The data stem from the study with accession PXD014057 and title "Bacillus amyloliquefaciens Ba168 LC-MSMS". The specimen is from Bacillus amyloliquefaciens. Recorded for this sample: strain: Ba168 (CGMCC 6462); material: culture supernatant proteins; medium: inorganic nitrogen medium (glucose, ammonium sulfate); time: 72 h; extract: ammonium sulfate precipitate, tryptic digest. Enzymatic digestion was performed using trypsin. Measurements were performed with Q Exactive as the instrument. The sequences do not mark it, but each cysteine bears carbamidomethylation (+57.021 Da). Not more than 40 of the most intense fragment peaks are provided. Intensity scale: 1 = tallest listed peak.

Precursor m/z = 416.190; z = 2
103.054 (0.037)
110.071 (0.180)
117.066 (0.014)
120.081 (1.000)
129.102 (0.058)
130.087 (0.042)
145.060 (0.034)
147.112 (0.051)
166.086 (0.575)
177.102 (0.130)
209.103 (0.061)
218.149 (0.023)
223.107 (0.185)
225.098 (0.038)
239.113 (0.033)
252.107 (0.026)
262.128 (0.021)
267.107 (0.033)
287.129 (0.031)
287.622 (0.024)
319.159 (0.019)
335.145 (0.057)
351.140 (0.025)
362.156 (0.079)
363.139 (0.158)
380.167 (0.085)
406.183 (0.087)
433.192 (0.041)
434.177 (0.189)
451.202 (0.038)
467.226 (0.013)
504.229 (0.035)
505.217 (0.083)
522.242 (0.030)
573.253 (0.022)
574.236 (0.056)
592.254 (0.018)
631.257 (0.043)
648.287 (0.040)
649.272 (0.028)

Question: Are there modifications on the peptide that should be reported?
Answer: No modifications to list.

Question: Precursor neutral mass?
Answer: 830.365 Da, where the mass equals 2 times (m/z − 1.00728).

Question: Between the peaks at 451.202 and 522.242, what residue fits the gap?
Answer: It works out to 71.040, which fits alanine (A) (residue mass 71.037).

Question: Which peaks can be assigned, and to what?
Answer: imm(F) 120.081, y1 166.086, b4-17 434.177, y2 223.107, imm(H) 110.071, b3-17 363.139, b3 380.167, b5-17 505.217, b3-18 362.156, int HA 209.103, b4-18 433.192, b7-18 648.287, b4 451.202, b2-18 225.098, b5-18 504.229, int SG 145.060, b5 522.242, b7-17 649.272, int NH 252.107, int SG-28 117.066

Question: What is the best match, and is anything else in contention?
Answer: {"QNHAASGF": "confident"}

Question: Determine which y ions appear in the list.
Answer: y1 and y2.